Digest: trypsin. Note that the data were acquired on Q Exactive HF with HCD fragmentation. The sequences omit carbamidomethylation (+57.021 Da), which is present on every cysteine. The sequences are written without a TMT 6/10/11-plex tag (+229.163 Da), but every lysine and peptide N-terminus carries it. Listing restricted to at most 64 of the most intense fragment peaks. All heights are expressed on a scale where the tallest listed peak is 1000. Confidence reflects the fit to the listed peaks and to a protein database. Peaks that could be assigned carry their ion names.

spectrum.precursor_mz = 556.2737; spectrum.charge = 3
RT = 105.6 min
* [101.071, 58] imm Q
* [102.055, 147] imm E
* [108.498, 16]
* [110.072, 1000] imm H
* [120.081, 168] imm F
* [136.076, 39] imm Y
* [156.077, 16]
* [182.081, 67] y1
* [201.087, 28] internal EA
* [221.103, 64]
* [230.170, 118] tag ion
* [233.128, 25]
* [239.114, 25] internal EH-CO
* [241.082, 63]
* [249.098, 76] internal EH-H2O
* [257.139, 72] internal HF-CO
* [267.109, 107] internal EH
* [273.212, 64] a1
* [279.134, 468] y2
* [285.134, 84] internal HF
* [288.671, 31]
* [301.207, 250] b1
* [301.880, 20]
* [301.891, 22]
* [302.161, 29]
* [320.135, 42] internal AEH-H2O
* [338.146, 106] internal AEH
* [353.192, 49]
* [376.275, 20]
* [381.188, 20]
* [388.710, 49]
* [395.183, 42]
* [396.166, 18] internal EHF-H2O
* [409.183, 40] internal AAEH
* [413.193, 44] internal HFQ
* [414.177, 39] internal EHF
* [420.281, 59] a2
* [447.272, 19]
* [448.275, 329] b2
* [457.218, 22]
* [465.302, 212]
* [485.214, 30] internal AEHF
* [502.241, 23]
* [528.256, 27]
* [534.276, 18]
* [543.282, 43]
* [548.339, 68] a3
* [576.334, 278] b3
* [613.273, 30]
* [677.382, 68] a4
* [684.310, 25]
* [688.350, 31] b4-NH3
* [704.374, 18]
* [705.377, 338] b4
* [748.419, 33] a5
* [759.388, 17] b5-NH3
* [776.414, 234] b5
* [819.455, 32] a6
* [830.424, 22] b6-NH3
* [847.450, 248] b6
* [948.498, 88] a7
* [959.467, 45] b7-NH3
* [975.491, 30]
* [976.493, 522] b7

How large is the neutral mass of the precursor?
(m/z − 1.00728) × 3 = 1665.799 Da.

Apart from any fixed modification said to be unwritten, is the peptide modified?
No modification to report.

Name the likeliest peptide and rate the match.
AFQEAAEHFQPY
Reliability: 99%